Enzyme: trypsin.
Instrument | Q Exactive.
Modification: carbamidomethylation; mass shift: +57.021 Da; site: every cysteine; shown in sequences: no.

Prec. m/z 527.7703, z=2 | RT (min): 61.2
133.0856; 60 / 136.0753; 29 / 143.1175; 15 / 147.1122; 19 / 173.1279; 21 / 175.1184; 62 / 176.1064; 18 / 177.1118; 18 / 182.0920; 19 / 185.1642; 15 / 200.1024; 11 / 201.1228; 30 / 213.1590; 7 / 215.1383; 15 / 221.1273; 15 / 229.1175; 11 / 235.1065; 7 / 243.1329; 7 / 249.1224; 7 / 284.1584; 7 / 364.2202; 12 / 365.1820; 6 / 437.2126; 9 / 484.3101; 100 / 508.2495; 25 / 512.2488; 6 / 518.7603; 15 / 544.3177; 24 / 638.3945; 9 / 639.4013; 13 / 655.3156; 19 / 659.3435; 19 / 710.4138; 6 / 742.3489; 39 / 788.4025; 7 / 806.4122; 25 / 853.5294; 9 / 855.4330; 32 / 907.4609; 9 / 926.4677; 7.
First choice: QALSFAFDR, almost certain
Theoretical neutral mass: 1053.5243 Da; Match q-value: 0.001
Peak assignments:
m/z 175.12: y1
m/z 182.09: b2-18
m/z 200.10: b2
m/z 437.21: y3
m/z 508.25: y4
m/z 518.76: precursor-18^2
m/z 655.32: y5
m/z 742.35: y6
m/z 855.43: y7
m/z 926.47: y8